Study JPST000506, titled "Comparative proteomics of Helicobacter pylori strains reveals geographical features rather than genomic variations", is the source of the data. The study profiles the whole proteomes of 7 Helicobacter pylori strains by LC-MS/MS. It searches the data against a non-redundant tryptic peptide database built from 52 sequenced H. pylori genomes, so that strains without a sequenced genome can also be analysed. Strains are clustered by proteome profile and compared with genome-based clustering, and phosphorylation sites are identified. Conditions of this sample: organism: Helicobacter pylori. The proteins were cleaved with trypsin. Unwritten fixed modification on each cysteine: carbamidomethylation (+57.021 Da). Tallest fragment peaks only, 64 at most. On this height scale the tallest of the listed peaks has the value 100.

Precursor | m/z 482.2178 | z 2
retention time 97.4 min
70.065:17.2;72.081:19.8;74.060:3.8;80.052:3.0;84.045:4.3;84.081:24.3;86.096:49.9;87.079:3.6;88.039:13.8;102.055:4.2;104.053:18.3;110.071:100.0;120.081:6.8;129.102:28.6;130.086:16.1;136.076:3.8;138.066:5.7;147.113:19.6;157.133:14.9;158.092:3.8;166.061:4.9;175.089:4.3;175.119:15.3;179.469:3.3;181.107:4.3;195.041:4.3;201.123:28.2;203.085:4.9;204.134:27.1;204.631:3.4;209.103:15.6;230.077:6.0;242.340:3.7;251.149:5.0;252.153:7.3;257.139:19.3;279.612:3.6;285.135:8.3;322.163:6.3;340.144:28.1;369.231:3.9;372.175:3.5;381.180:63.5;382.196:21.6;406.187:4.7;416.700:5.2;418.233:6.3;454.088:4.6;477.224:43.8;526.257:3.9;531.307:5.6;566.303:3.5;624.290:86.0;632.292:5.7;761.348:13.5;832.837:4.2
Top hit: MAHFACAR
Assignment confidence: 99%
Next best: -
Modifications: only the fixed ones; Precursor mass error: -0.4 ppm; Intensity explained: 53%; Bonds covered: 6 of 7; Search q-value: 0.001; From protein: Methionine--tRNA ligase (metG, A0A438ZGZ2); Location: 252-259; Species: Helicobacter pylori; Precursor neutral mass: 962.421 Da
Assignments:
| m/z | ion |
|---|---|
| 104.05 | M immonium |
| 110.07 | H immonium |
| 120.08 | F immonium |
| 158.09 | y1-NH3 |
| 175.09 | a2 |
| 175.12 | y1 |
| 181.11 | int. AH-CO |
| 203.09 | b2 |
| 209.10 | int. AH |
| 257.14 | int. HF-CO |
| 285.14 | int. HF |
| 340.14 | b3 |
| 381.18 | y6^2+ |
| 406.19 | y3 |
| 416.70 | y7^2+ |
| 477.22 | y4 |
| 624.29 | y5 |
| 761.35 | y6 |